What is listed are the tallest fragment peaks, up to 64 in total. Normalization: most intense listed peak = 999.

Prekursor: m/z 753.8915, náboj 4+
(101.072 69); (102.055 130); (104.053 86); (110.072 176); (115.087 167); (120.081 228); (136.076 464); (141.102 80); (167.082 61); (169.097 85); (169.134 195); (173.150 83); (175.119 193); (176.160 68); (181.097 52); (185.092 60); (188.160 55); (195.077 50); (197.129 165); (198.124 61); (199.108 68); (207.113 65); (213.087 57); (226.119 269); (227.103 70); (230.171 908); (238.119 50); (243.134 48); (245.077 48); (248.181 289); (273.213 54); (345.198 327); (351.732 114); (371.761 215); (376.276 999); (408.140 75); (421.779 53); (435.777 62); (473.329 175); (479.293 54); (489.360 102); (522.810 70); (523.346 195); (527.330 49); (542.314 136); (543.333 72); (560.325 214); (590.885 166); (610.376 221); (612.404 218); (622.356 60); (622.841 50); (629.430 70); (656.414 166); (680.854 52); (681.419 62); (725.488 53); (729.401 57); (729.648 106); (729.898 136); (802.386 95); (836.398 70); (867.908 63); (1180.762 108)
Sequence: (tmt)-DK(tmt)PASSMS(ph)DDEMPVLEIPRK(tmt)
Estimated confidence: 0.80
Other possibilities: (tmt)-DK(tmt)PASS(ph)MSDDEMPVLEIPRK(tmt) (0.15)
Localization is not certain.
Protein's organism: Homo sapiens
Measured neutral mass: 3011.537 Da
What each peak is (top candidate): 376.276 = y1, 629.430 = y3, 371.761 = y4++, 1180.762 = y8, 590.885 = y8++, 345.198 = b1, 351.732 = b2++, 435.777 = b4++, 479.293 = b5++, 522.810 = b6++, 612.404 = y3-NH3, 725.488 = y4-NH3, 622.841 = b8-H3PO4++, 802.386 = b11-H3PO4++, 867.908 = b12-H3PO4++, 729.401 = prec-H3PO4++++, 102.055 = immonium E, 104.053 = immonium M, 230.171 = tag ion, 729.648 = prec-H3PO4++++ 13C, 729.898 = prec-H3PO4++++ 13C2

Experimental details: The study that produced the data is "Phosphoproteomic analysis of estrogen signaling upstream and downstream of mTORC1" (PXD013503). Organism(s): Homo sapiens. Experimental condition: strain: MCF-7; material: cells; mixed conditions: estrogen; estrogen plus rapamycin. Acquisition instrument: Q Exactive.